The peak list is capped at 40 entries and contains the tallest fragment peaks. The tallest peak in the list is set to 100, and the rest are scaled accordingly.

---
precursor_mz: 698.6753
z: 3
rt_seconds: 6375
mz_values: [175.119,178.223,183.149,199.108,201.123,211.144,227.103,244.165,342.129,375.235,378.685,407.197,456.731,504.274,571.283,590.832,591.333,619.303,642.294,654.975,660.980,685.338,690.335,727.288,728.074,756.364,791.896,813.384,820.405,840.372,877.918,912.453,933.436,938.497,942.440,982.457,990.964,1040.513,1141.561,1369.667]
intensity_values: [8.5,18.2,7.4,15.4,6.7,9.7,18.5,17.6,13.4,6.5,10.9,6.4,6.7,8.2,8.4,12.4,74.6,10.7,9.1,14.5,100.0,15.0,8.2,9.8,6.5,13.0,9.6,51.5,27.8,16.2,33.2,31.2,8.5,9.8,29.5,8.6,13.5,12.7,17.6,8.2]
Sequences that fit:
#1 IPEDGGGVDLTQVGHDELSR, 0.99
Modified residues: none | Chemical formula: C87H140N26O34 | Mass error: +0.7 ppm | Intensity explained: 75% | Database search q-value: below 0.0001 | Protein match: Zinc finger and BTB domain containing 10 (Zbtb10, E9Q8X5) | Residues: 271-290 | Species: Mus musculus | Precursor neutral mass: 2093.004 Da | Order taken from the database: G6-V8, L18-S19
Identified fragments: 175.119 y1+, 183.149 a2+, 199.108 int PE-CO, 201.123 int LS, 211.144 b2+, 227.103 int PE, 342.129 int PED, 375.235 y3+, 378.685 y6++, 407.197 y7++, 456.731 y8++, 504.274 y4+, 571.283 y10++, 619.303 y5+, 660.980 y19+++, 685.338 y12++, 756.364 y6+, 791.896 y15++, 813.384 y7+, 820.405 y16++, 840.372 b9+, 877.918 y17++, 912.453 y8+, 933.436 y18-H2O++, 942.440 y18++, 982.457 y19-NH3++, 990.964 y19++, 1040.513 y9+, 1141.561 y10+, 1369.667 y12+

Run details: The sample was obtained from Mus musculus. The study asks how Fgf/Erk signalling inhibition in mouse trophoblast stem cells turns the repressor Erf into a partner of the NCoR1/2 co-repressor complex to drive differentiation. Flag-tagged Erf or Tbl1x was pulled down from nuclear extracts of PD0325901-treated cells and interactors were identified by mass spectrometry. These two runs are Tbl1x-3xFlag pull-downs after PD treatment. Sample conditions: strain: TSGFP trophoblast stem cell line; material: trophoblast stem cells; genotype: Tbl1x-3xFlag overexpression; treatment: PD0325901; dose: 3 µM; extract: anti-FLAG co-immunoprecipitation of nuclear extract, on-bead digest; method: Orbitrap Fusion Lumos. The proteins were cleaved with trypsin. Note that fragmentation was by HCD.